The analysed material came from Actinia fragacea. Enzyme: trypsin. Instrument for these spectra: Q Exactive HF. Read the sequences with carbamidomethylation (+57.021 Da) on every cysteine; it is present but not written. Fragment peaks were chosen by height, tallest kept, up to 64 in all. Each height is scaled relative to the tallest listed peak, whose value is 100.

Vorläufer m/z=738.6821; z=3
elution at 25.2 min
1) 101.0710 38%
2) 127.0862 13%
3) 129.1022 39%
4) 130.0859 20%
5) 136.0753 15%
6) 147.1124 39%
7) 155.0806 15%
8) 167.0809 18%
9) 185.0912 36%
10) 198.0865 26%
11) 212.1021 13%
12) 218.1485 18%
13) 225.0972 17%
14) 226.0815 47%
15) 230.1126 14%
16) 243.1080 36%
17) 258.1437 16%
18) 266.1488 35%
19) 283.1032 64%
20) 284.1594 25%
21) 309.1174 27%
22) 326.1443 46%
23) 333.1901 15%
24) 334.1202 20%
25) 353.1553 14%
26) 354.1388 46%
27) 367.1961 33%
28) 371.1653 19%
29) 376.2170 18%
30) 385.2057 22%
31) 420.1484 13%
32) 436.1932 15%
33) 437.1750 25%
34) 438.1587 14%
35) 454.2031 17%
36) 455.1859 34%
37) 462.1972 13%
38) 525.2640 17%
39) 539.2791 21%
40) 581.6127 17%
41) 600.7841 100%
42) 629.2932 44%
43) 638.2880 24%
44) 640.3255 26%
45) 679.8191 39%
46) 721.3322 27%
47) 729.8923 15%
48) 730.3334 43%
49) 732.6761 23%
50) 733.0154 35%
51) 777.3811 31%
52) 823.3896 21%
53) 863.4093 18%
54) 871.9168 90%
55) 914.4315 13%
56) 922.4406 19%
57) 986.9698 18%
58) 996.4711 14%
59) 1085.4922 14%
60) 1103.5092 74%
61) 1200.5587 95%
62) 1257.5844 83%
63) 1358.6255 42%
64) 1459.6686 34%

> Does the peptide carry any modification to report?
Modifications to report: none.

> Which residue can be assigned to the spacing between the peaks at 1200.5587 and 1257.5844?
Gap of 57.0257 observed, consistent with residue mass 57.0215 for glycine (G).

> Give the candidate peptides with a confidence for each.
1. QNGATPSVTTGPPNDHTYGTAK (90%)

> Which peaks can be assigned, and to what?
m/z 600.7841: y11^2+
m/z 1200.5587: y11
m/z 871.9168: y17^2+
m/z 1257.5844: y12
m/z 1103.5092: y10
m/z 283.1032: b3-NH3
m/z 226.0815: b2-NH3
m/z 354.1388: b4-NH3
m/z 629.2932: y12^2+
m/z 730.3334: y14^2+
m/z 1358.6255: y13
m/z 679.8191: y13^2+
m/z 147.1124: y1
m/z 129.1022: y1-H2O
m/z 101.0710: a1
m/z 185.0912: int(PS)
m/z 243.1080: b2
m/z 733.0154: precursor-H2O^3+ iso1
m/z 266.1488: int(PSV-H2O)
m/z 1459.6686: y14
m/z 455.1859: b5-NH3
m/z 777.3811: y7
m/z 721.3322: y14-H2O^2+
m/z 640.3255: y6
m/z 284.1594: int(PSV)
m/z 638.2880: b7-H2O
m/z 732.6761: precursor-H2O^3+
m/z 385.2057: int(TPSV)
m/z 823.3896: y16^2+
m/z 539.2791: y5
m/z 130.0859: y1-NH3
m/z 371.1653: b4
m/z 922.4406: y18^2+
m/z 218.1485: y2
m/z 863.4093: y17-NH3^2+
m/z 376.2170: y4
m/z 167.0809: int(PS-H2O)
m/z 225.0972: b2-H2O
m/z 454.2031: b5-H2O
m/z 136.0753: immonium Y
m/z 155.0806: int(GP)
m/z 996.4711: b11-H2O
m/z 353.1553: b4-H2O
m/z 230.1126: int(GAT)
m/z 1085.4922: y10-H2O
m/z 212.1021: int(PN)
m/z 127.0862: int(GP-CO)

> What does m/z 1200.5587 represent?
The peak at m/z 1200.5587 is y11: the last 11 residues (PPNDHTYGTAK), charge 1+.